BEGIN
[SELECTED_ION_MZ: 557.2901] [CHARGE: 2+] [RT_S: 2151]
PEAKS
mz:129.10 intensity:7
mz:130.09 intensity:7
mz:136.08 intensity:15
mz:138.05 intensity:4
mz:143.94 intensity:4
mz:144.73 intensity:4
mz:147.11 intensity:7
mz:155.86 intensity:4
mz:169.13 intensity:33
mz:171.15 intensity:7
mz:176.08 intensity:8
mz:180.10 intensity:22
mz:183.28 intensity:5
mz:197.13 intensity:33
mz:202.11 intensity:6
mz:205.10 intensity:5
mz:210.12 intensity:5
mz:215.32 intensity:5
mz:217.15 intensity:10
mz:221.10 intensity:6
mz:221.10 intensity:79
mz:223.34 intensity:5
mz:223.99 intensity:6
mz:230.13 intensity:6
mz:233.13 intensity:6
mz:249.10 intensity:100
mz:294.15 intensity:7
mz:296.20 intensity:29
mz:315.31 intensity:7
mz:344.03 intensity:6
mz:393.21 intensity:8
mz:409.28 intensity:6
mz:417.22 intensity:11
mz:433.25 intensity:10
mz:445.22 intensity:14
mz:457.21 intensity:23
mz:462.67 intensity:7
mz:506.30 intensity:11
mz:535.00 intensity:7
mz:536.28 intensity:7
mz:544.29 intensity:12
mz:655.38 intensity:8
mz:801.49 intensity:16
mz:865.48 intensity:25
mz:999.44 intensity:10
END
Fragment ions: 129.10 [y1-H2O] | 130.09 [y1-NH3] | 136.08 [imm. Y] | 147.11 [y1] | 169.13 [int. PV-CO] | 197.13 [int. PV] | 221.10 [a2] | 249.10 [b2] | 294.15 [y2] | 296.20 [int. PVV] | 393.21 [y3-CH4SO] | 409.28 [int. PVVI] | 417.22 [a4] | 433.25 [y7²⁺] | 445.22 [b4] | 457.21 [y3] | 506.30 [y4-CH4SO] | 544.29 [b5] | 801.49 [y7-CH4SO] | 865.48 [y7]
Ranking: {"(-17.03)-QHPVVIYM(+15.99)K": "99%"}
Elemental formula: C52H80N12O13S
Calculated mass: 1112.5689 Da
Precursor mass error: -2.9 ppm
Matched intensity: 73%
Backbone bonds with an ion: 6 of 8
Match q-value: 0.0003
Protein: Glutaredoxin (THSYN_22745, A0A2K8UD24)
Species: Candidatus Thiodictyon

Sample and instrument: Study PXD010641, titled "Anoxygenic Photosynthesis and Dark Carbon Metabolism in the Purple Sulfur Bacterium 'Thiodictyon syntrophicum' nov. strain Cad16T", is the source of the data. Sample source (organism): Candidatus Thiodictyon syntrophicum str. Cad16. Recorded for this sample: strain: Cad16T; genome: GCA_002813775.1; material: cells from in situ dialysis bag culture; medium: autotrophic Pfennig's medium II; setting: Lake Cadagno chemocline, in situ. The protease here was trypsin. Tandem mass spectra were obtained on Q Exactive by means of HCD fragmentation.